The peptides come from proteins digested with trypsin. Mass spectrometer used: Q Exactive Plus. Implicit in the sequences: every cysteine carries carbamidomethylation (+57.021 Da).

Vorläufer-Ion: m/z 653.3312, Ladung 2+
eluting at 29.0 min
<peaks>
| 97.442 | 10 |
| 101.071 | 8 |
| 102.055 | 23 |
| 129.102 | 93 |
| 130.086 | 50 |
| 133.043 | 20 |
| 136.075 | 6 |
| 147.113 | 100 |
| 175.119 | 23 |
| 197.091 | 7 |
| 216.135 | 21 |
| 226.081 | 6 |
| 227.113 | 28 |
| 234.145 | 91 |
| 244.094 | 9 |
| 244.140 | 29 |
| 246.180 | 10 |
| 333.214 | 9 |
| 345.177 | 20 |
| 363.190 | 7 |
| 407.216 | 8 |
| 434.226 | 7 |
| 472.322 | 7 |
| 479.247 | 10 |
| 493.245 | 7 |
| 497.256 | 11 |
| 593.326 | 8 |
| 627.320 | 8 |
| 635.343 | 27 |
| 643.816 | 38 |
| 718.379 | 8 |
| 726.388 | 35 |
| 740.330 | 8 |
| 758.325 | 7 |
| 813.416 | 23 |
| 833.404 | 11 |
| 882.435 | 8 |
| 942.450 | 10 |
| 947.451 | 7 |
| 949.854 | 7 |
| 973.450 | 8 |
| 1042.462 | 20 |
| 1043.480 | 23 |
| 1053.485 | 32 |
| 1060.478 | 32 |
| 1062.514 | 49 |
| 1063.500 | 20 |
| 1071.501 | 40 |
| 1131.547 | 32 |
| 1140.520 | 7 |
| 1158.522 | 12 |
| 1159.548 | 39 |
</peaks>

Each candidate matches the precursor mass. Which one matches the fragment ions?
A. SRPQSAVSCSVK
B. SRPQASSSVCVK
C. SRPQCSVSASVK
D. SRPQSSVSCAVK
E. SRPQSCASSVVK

Candidate A. b and y ion matches: 13 for A, 7 for B, 8 for C, 6 for D and 6 for E.

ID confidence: 99%
Annotation: imm Q (101.071), y1-H2O (129.102), y1-NH3 (130.086), imm C(cam) (133.043), y1 (147.113), b2-NH3 (227.113), b2 (244.140), y2 (246.180), y3 (333.214), int(SAVS) (345.177), b8^2 (407.216), y4 (493.245), b6 (627.320), b7 (726.388), b8 (813.416), y9-H2O (947.451), b9 (973.450), b10-H2O (1042.462), b10 (1060.478), y10 (1062.514), a11 (1131.547), b11 (1159.548)